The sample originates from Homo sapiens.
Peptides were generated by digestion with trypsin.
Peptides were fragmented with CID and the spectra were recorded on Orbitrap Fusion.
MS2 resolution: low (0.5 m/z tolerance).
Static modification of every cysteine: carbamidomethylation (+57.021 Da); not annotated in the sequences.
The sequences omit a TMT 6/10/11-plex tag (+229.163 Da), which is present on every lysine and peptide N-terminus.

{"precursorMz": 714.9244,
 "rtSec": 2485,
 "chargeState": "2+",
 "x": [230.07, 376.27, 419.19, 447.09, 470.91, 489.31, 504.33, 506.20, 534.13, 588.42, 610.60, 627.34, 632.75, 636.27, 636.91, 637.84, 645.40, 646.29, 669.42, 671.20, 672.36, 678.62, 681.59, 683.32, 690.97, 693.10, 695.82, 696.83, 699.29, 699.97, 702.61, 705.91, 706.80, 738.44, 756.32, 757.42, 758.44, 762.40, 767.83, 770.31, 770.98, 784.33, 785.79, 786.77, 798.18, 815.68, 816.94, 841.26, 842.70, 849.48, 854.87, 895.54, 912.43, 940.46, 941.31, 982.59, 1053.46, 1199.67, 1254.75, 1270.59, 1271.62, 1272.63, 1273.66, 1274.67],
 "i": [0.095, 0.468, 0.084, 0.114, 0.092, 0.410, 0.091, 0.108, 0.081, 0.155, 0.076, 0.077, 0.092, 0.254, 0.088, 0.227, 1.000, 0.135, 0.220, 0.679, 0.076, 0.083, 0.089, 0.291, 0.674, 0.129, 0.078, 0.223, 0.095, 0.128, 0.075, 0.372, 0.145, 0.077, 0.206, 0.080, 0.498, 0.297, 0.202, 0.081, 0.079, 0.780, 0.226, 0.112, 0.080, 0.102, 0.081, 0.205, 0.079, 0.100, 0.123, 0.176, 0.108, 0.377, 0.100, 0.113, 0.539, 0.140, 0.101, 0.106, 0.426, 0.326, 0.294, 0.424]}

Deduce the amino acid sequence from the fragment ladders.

For the precursor at m/z 714.9244 in charge state 2+, the neutral mass is 1427.834 Da.

Reading from the C-terminal end, the y series starts at water plus a proton (19.018):
y1 376.27: +357.25 = K(+229.16)
y2 489.31: +113.04 = L/I
y3 588.42: +99.11 = V
y4 645.40: +56.98 = G
y5 758.44: +113.04 = L/I
y6 895.54: +137.10 = H
y7 982.59: +87.05 = S
Interval from the last y ion to the full peptide (MH+): 446.25 = tentatively C(+57.02) + G, after taking off the terminal +229.16, order unknown

The b ladder begins at 1.007 (a proton) and is read from the N-terminus:
b2 447.09: +446.08 = tentatively C(+57.02) + G, after taking off the terminal +229.16, order unknown
b3 534.13: +87.04 = S
b4 671.20: +137.07 = H
b5 784.33: +113.13 = L/I
b6 841.26: +56.93 = G
b7 940.46: +99.20 = V
b8 1053.46: +113.00 = L/I
From the final b ion to the full peptide (MH+, water subtracted): 357.37 = K(+229.16)

So far the sequence reads <gap 446.08>SHLGVLK, with masses in place of the unread parts. Read L as L or I.

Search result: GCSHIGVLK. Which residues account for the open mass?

446.08 = [+229.1629]-GC[+57.0215] (calculated 446.215)
Calculated mass 1427.832 Da; observed 1427.834 Da.

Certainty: firm, 99%
Peak assignments:
376.27 → y1 +K
489.31 → y2 +L
588.42 → y3 +V
645.40 → y4 +G
758.44 → y5 +I
895.54 → y6 +H
982.59 → y7 +S
447.09 → b2 +GC
534.13 → b3 +S
671.20 → b4 +H
784.33 → b5 +I
841.26 → b6 +G
940.46 → b7 +V
470.91 → b7(2+)
1053.46 → b8 +L
627.34 → y4-H2O
419.19 → a2
506.20 → a3
756.32 → a5
912.43 → a7
705.91 → precursor-H2O(2+)
646.29 → y4 iso1
672.36 → b4 iso1
941.31 → b7 iso1